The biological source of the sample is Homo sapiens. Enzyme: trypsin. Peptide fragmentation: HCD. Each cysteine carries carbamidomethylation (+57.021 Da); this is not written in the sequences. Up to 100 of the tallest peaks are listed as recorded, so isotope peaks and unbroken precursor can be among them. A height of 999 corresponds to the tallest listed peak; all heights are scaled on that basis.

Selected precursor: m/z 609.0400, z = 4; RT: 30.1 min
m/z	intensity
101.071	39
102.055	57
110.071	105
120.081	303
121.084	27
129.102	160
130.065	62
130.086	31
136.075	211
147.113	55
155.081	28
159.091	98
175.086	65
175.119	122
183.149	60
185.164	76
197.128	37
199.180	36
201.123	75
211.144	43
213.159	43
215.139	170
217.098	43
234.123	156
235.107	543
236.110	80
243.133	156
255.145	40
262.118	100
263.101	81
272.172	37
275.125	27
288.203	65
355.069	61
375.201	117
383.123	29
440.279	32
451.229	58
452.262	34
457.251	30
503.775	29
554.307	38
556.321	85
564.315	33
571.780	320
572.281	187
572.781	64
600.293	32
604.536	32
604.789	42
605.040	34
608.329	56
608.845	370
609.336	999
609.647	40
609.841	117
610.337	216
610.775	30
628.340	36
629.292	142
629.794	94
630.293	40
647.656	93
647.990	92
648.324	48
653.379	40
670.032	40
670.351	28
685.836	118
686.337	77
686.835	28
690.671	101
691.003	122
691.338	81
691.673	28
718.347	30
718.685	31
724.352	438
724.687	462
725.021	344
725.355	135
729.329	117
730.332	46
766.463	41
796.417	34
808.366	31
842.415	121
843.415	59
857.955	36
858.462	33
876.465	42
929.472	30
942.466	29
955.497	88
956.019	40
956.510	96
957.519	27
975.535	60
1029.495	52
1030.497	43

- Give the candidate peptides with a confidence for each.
  DFTEDRIWLN[+0.9840]GREEDVGQPR
Match probability: 99%

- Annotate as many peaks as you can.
  y1	175.12
y2	272.17
y4	457.25
y5	556.32
y10(2+)	571.78
y11(2+)	629.29
y12(2+)	685.84
y16(3+)	647.66
y17(3+)	690.67
y18(3+)	724.35
b2	263.10
y2-NH3	255.15
a2	235.11
precursor-H2O(4+)	604.54
precursor-NH3(4+)	604.79
imm Q	101.07
imm E	102.06
imm F	120.08
imm W	159.09
imm F iso1	121.08
a2 iso1	236.11
y10(2+) iso1	572.28
y10(2+) iso2	572.78
precursor-NH3(4+) iso1	605.04
y11(2+) iso1	629.79
y11(2+) iso2	630.29
y16(3+) iso1	647.99
y16(3+) iso2	648.32
y12(2+) iso1	686.34
y12(2+) iso2	686.84
y17(3+) iso1	691.00
y17(3+) iso2	691.34
y17(3+) iso3	691.67
y18(3+) iso1	724.69
y18(3+) iso2	725.02
y18(3+) iso3	725.36